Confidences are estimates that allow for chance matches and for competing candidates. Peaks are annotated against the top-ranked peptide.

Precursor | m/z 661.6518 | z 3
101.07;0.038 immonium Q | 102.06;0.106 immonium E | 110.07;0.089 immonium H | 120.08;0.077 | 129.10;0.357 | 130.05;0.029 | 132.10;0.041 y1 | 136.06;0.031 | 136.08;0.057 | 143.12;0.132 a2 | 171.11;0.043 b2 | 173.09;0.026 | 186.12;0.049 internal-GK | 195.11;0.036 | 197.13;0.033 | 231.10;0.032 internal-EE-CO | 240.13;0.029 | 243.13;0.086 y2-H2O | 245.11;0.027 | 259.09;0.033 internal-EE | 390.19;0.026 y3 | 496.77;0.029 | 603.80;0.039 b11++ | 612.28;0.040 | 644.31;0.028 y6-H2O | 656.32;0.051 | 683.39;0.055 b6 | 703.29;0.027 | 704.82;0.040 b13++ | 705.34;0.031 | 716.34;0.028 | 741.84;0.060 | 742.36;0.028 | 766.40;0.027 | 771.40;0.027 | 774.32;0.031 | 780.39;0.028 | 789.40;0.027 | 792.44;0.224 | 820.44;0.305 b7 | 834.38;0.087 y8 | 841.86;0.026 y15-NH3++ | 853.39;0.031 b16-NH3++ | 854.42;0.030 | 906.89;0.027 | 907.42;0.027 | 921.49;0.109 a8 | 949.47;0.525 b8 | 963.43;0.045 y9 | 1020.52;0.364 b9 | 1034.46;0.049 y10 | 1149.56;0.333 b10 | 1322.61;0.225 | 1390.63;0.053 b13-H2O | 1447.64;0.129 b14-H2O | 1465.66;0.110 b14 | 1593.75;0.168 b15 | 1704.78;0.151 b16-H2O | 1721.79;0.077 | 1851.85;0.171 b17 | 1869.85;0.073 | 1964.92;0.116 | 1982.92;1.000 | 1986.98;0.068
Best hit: GLLQRDHEAEGDSGKEEL
Confidence: almost certain
Next best: -
PTMs: none; Calculated mass: 1981.9341 Da; Mass error: -0.3 ppm; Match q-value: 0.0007; Protein: Endoplasmic reticulum resident protein 27 (Erp27, Q9D8U3); Precursor neutral mass: 1981.934 Da; Order not fixed by the main ion series: G1-L2, L3-D6, D12-S13

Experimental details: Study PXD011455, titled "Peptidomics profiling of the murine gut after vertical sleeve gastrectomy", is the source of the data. The origin of the sample is Mus musculus. The study asks whether raised plasma GLP-1 and PYY after bariatric surgery come from changes in gut hormone production. Peptides were profiled in stomach, intestinal regions and pancreas of mice after vertical sleeve gastrectomy or sham surgery. The experiment did not involve protease digestion of the sample. Spectra were acquired on Q Exactive.